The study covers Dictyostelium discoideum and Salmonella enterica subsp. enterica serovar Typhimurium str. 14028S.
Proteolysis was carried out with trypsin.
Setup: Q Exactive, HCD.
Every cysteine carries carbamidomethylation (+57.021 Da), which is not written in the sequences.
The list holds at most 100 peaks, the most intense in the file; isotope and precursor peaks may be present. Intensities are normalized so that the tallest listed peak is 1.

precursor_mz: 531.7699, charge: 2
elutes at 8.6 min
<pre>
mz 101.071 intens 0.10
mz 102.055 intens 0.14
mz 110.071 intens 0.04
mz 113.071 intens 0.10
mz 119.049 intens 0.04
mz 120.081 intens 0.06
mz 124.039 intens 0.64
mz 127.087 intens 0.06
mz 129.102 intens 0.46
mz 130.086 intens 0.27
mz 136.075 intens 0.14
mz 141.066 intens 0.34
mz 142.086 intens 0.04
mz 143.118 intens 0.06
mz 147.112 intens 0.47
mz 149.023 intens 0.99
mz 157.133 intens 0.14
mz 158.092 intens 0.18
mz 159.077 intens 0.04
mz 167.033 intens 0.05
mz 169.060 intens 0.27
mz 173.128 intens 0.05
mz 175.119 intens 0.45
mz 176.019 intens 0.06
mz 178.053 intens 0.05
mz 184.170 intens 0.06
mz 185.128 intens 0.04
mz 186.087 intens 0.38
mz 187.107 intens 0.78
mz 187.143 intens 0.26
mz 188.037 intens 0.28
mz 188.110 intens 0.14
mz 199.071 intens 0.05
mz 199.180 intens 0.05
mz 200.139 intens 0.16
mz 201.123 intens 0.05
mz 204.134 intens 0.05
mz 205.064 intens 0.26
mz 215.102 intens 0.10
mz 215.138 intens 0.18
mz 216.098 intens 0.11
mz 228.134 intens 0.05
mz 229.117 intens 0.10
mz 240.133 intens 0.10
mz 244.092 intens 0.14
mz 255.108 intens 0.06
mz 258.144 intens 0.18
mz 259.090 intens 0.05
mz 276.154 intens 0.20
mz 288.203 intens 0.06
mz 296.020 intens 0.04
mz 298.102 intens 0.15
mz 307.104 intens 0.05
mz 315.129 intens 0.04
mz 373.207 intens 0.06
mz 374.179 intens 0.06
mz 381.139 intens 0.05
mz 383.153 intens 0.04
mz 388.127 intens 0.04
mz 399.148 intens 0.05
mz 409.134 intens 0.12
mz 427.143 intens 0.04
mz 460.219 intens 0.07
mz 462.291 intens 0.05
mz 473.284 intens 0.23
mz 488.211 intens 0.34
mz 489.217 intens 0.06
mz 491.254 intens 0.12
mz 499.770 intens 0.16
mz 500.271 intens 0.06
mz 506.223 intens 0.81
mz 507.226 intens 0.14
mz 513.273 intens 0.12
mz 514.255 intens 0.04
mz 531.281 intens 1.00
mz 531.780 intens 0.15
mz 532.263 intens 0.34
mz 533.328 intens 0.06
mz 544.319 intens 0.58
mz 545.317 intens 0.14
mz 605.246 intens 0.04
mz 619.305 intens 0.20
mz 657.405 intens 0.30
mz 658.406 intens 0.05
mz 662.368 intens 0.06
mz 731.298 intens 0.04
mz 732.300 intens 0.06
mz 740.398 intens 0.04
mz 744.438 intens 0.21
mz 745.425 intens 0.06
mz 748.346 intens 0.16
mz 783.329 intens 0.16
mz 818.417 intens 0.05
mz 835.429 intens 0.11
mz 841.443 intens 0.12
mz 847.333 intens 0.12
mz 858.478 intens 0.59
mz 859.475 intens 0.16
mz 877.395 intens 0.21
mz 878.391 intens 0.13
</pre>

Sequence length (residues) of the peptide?
Its length is 10 residues.

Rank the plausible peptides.
1. GM[Oxidation]NSLANAIR	0.99

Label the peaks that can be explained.
141.066 -> b2-64, 158.092 -> y1-17, 175.119 -> y1, 205.064 -> b2, 255.108 -> b3-64, 288.203 -> y2, 388.127 -> b4-18, 473.284 -> y4, 499.770 -> precursor-64^2, 500.271 -> precursor-64^2 iso1, 544.319 -> y5, 545.317 -> y5 iso1, 657.405 -> y6, 658.406 -> y6 iso1, 744.438 -> y7, 858.478 -> y8, 859.475 -> y8 iso1

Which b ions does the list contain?
b2.

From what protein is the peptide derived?
Leucine-rich repeat-containing protein (DDB_G0293920, Q54B43, Dictyostelium discoideum), residues 283 to 292.

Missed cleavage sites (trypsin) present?
Missed cleavages: none.

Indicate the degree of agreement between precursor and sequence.
The calculated m/z comes out at 531.7717, for an error of -3.3 ppm.